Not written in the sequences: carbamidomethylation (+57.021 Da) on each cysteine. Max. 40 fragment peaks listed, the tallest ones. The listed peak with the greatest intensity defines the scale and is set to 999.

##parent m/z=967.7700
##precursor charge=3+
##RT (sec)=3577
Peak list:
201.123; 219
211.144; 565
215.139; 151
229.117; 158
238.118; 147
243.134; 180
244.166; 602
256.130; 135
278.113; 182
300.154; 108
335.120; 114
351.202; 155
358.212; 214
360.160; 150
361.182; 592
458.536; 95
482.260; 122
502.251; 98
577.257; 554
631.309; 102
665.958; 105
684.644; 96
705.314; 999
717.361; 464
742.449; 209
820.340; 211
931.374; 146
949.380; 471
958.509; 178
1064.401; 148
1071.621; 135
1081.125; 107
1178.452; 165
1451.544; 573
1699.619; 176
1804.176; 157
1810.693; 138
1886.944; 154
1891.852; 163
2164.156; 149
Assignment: SAPLFMLDLYNALSADNDEDGASEGER at M+1
How sure: 0.90
Other possibilities: nothing close
Explained intensity: 65%; Source protein: Bone morphogenetic protein 6 (BMP6, P22004); Position in protein: 131-157; Taxon: Homo sapiens
Ion assignments:
int. LS	201.12
int. PL	211.14
int. LD	229.12
b3-H2O	238.12
b3	256.13
int. YN	278.11
b4-H2O	351.20
int. PLF	358.21
int. MLD	360.16
y3	361.18
y5	577.26
y7	705.31
int. PLFMLD	717.36
y8	820.34
y9-H2O	931.37
y9	949.38
y10	1064.40
y11	1178.45
y14	1451.54

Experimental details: The sample originates from Homo sapiens. Sample conditions: health: Merkel cell carcinoma; material: extracellular vesicles (exosomes) from cell culture; strain: MCC13. The peptides come from proteins digested with trypsin. For these spectra the fragmentation method was HCD.